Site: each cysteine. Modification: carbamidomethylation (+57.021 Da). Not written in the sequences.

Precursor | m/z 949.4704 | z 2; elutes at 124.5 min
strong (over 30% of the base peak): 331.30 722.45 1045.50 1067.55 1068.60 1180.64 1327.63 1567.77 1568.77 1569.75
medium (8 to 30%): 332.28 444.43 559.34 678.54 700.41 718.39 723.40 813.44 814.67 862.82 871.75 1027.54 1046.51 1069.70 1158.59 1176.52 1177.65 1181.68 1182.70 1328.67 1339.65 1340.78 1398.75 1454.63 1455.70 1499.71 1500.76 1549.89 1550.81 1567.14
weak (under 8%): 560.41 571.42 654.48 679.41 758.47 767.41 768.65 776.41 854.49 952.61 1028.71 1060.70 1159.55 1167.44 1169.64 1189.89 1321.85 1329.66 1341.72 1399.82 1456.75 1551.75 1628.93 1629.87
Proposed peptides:
- GVLETAM(ox)LDVMYDIPSK, 0.99
Molecular formula: C83H136N18O28S2; Monoisotopic mass: 1896.9213 Da; Matched intensity: 78%; Cleavages seen: 13 of 16; From protein: ATP-dependent Clp protease ATP-binding subunit ClpX (clpX, Q6MH12); Position in protein: 373-389; Species: Bdellovibrio bacteriovorus; Precursor neutral mass: 1896.926 Da; Residues whose order the peaks leave open: G1-V2, P15-K17
Interpreted peaks: y3 331.30, y4 444.43, y5 559.34, y6 722.45, y8 952.61, y9 1067.55, y10 1180.64, y11 1327.63, y12 1398.75, y13 1499.71, y14 1628.93, y15²⁺ 871.75, b6 571.42, b7 718.39, b10 1045.50, b11 1176.52, b12 1339.65, b13 1454.63, b14 1567.77, b7-H2O 700.41, b8-H2O 813.44, b10-H2O 1027.54, b11-H2O 1158.59, y5 iso1 560.41, y6 iso1 723.40, b10-H2O iso1 1028.71, b10 iso1 1046.51, y9 iso1 1068.60, b11-H2O iso1 1159.55, b11 iso1 1177.65, y10 iso1 1181.68, y11 iso1 1328.67, b12 iso1 1340.78, y12 iso1 1399.82, b13 iso1 1455.70, y13 iso1 1500.76, b14 iso1 1568.77, y14 iso1 1629.87

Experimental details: Peptides were generated by digestion with trypsin. Fragmentation mode: CID. Fragment m/z values are accurate only to about 0.5.